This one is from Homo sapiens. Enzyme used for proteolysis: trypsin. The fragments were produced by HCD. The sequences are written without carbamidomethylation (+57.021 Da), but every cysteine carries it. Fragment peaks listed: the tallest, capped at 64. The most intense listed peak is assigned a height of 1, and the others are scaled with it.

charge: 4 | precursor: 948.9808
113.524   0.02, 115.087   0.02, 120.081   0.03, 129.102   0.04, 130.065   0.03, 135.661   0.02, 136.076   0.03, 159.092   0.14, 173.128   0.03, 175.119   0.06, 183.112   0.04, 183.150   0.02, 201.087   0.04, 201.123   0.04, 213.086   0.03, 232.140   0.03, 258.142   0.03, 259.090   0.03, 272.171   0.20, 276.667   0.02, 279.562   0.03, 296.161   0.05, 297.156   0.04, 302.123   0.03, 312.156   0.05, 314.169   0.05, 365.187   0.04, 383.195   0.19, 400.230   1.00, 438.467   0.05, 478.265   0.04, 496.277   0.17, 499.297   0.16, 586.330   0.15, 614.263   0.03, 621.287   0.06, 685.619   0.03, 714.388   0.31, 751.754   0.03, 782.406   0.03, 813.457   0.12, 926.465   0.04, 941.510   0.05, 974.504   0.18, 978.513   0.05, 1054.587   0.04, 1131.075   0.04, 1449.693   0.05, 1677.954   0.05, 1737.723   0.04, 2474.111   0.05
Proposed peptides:
  EALSIIGDINTTTVSTPMPPPVDDSWLQVQSVPAGR as its M+1 isotope (confidence 60%)
  EALSIIGDIN[Deamidated]TTTVSTPMPPPVDDSWLQVQSVPAGR (confidence 25%)
The 1 Da shift has two readings: isotope or deamidation.
Protein: Dynamin-1 (DNM1, Q05193)
Location: 737-772
Protein's organism: Homo sapiens
Neutral mass: 3791.894 Da (M+1 peak)
Labelled peaks (first sequence):
immonium W	159.092
int LS-CO	173.128
y1+	175.119
int LS-H2O	183.112
b2+	201.087
int LS	201.123
y2+	232.140
b3-H2O+	296.161
int PVD	312.156
b3+	314.169
b4-H2O+	383.195
y4+	400.230
b5-H2O+	496.277
y5+	499.297
y6+	586.330
int PPPVDD	621.287
y7+	714.388
y8+	813.457
y9+	941.510
y18++	974.504